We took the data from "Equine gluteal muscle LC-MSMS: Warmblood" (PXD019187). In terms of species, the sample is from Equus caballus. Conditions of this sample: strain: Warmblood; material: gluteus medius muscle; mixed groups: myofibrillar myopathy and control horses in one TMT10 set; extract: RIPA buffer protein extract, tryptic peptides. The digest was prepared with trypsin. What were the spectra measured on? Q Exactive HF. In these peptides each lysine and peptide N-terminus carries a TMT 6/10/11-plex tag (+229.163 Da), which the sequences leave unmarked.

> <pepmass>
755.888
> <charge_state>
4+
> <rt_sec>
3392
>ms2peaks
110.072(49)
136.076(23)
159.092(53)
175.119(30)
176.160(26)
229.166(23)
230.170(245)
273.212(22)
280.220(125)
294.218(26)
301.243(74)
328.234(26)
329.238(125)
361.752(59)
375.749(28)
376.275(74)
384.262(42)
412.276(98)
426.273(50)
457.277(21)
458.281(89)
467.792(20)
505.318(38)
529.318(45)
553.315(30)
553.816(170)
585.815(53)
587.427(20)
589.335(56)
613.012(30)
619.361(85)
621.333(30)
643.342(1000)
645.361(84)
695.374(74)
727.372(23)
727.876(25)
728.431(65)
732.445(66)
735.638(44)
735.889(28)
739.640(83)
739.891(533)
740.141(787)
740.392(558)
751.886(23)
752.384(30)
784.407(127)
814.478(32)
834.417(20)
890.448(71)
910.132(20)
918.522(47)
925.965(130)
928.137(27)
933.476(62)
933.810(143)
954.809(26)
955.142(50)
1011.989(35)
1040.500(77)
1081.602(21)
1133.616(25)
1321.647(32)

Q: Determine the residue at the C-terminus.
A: K, lysine.

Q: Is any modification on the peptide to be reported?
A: Yes - oxidation on M4.

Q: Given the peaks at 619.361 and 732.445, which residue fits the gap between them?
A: Gap of 113.084 observed, consistent with residue mass 113.084 for leucine or isoleucine (L/I).

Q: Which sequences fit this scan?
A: KYTM(+15.99)GDAPDYDRSQWLNEK [0.99]

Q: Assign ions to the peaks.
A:
- 136.076: imm. Y
- 159.092: imm. W
- 230.170: tag ion
- 294.218: b(1)++
- 375.749: b(2)++
- 376.275: y(1)
- 426.273: b(3)++
- 505.318: y(2)
- 585.815: b(6)++
- 587.427: b(1)
- 619.361: y(3)
- 621.333: b(7)++
- 645.361: y(8)++
- 727.372: b(9)++
- 727.876: b(9)++ 13C
- 732.445: y(4)
- 739.891: precursor-CH4SO++++
- 740.141: precursor-CH4SO++++ 13C
- 740.392: precursor-CH4SO++++ 13C2
- 784.407: y(10)++
- 890.448: y(12)++
- 918.522: y(5)
- 925.965: y(13)++
- 1011.989: y(15)++
- 1133.616: y(7)

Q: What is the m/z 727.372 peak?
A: You are looking at b(9)++ at m/z 727.372, which corresponds to the first 9 residues (KYTMGDAPD), charge 2+.

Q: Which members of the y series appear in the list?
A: y1, y2, y3, y4, y5, y7, y8, y10, y12, y13 and y15.